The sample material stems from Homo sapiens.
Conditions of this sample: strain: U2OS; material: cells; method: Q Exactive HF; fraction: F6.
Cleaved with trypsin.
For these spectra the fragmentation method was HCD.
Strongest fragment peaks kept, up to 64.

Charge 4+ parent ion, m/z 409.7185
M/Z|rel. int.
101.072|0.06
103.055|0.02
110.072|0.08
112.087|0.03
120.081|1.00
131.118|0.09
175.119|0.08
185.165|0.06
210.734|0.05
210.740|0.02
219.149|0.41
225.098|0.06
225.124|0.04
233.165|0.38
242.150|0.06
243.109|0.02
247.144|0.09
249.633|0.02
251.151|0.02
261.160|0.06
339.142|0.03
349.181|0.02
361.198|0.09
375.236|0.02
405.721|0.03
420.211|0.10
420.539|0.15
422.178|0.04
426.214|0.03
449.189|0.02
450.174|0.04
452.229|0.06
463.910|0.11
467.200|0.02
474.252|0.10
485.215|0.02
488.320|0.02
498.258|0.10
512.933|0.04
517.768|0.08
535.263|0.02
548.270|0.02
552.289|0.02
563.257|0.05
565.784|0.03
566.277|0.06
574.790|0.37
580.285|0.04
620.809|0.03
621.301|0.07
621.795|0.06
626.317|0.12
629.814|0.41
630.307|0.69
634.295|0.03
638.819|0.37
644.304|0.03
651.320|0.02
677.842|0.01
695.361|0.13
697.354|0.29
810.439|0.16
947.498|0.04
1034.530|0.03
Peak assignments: 101.072 [immonium Q], 110.072 [immonium H], 112.087 [immonium R-NH3], 120.081 [immonium F], 175.119 [y1], 219.149 [a2], 225.098 [int SH], 233.165 [int FI-CO], 242.150 [int IQ], 243.109 [int QN], 247.144 [b2], 249.633 [y3^2], 251.151 [int HL], 261.160 [int FI], 339.142 [int NSH], 349.181 [y5^2], 361.198 [y2], 405.721 [y6^2], 426.214 [y10^3], 452.229 [int NSHL], 463.910 [y11^3], 467.200 [int QNSH], 474.252 [y7^2], 498.258 [y3], 512.933 [y12^3], 517.768 [y8^2], 565.784 [y9-H2O^2], 566.277 [y9-NH3^2], 574.790 [y9^2], 626.317 [y4], 630.307 [y10-NH3^2], 638.819 [y10^2], 695.361 [y11^2], 697.354 [y5], 810.439 [y6], 947.498 [y7], 1034.530 [y8]
Ranked matches:
* VFIQNSHLAQHWR (very strong, 99%)
Theoretical neutral mass: 1634.8430 Da
Matched intensity: 78%
Backbone bonds with an ion: 12 of 12
Protein: Zinc finger protein 480 (ZNF480, Q8WV37)
Position in protein: 379-391
Protein's organism: Homo sapiens
Precursor neutral mass: 1634.845 Da
Residues whose order the peaks leave open: none